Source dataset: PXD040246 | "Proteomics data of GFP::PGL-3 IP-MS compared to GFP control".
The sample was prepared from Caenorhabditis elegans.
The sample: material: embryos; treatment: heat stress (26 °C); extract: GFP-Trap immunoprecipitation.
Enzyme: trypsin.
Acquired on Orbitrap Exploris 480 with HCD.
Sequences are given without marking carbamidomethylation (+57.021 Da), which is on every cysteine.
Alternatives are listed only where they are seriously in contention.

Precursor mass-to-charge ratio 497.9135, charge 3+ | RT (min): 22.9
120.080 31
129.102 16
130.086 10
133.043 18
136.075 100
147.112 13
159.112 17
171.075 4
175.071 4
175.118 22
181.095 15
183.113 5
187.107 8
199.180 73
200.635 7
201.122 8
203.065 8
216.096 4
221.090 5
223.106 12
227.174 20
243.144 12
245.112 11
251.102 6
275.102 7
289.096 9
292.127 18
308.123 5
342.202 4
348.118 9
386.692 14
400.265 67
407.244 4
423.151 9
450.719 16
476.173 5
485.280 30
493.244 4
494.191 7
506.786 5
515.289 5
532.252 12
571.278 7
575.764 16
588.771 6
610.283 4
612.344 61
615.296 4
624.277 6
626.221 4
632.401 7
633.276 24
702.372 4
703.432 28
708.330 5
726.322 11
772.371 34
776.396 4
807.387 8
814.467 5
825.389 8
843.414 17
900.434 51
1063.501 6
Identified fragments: 175.12 [y1]; 400.27 [y3]; 200.64 [y3^2]; 515.29 [y4]; 612.34 [y5]; 772.37 [y6]; 386.69 [y6^2]; 843.41 [y7]; 900.43 [y8]; 450.72 [y8^2]; 1063.50 [y9]; 532.25 [y9^2]; 575.76 [y10^2]; 633.28 [y11^2]; 227.17 [b2]; 342.20 [b3]; 825.39 [y7-H2O]; 624.28 [y11-H2O^2]; 199.18 [a2]; 175.07 [internal DS-CO]; 203.07 [internal DS]; 221.09 [internal YG]; 223.11 [internal SY-CO]; 251.10 [internal SY]; 289.10 [internal GAC]; 292.13 [internal YGA]; 308.12 [internal SYG]; 423.15 [internal DSYG]; 133.04 [Imm-C(cam)]; 136.08 [Imm-Y]
Call: LLDSYGACPDPKR
Confidence: 99%
Modified residues: only the fixed ones
Formula: C64H102N18O21S
Monoisotopic mass: 1490.7188 Da
Explained intensity: 67%
Bond coverage: 10 of 12
Protein match: HTH OST-type domain-containing protein (lotr-1, A5Z2T6)
Observed mass: 1490.719 Da